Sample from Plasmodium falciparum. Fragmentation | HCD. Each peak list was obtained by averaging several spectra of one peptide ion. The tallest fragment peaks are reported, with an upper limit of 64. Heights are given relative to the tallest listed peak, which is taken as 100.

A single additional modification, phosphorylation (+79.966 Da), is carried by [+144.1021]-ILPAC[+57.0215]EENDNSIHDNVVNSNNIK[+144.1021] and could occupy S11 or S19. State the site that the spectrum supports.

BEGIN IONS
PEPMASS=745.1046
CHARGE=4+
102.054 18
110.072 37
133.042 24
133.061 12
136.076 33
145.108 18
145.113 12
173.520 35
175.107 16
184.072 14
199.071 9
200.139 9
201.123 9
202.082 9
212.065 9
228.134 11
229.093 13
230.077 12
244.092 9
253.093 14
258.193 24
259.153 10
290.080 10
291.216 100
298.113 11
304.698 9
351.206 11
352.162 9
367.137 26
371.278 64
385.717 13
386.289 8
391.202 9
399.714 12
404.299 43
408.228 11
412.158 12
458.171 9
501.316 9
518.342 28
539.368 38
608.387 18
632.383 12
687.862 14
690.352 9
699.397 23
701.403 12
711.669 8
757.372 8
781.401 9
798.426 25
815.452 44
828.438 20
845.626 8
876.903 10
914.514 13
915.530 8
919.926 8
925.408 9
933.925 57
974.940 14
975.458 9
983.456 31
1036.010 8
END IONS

Putting the modification on S19 matches b14²⁺ at 876.903, b15²⁺ at 933.925 and b16²⁺ at 983.456; putting it on S11 does not. The site is S19, that is, [+144.1021]-ILPAC[+57.0215]EENDNSIHDNVVNS[+79.9663]NNIK[+144.1021].

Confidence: 0.99
Assignments: [(291.22, "y1"), (371.28, "b2"), (933.93, "b15²⁺"), (815.45, "y6-H3PO4"), (404.30, "y2"), (539.37, "b4"), (110.07, "Imm-H"), (983.46, "b16²⁺"), (518.34, "y3"), (367.14, "int HDN"), (133.04, "Imm-C(cam)"), (258.19, "b1"), (699.40, "b5"), (828.44, "b6"), (145.11, "tag ion"), (102.05, "Imm-E"), (974.94, "b16-NH3²⁺"), (253.09, "int HD"), (184.07, "int NS-H2O"), (914.51, "y7-H3PO4"), (229.09, "int NN"), (632.38, "y4"), (701.40, "y5-H3PO4"), (230.08, "int ND"), (228.13, "int NI"), (408.23, "y6-H3PO4²⁺"), (351.21, "y5-H3PO4²⁺"), (290.08, "int C[+57.0215]E"), (876.90, "b14²⁺"), (975.46, "b16-NH3²⁺ iso1"), (244.09, "int EN"), (202.08, "int NS"), (201.12, "int SI"), (200.14, "int NI-CO"), (501.32, "y3-NH3"), (458.17, "int PAC[+57.0215]E"), (925.41, "b15-NH3²⁺"), (915.53, "y7-H3PO4 iso1"), (386.29, "y2-H2O")]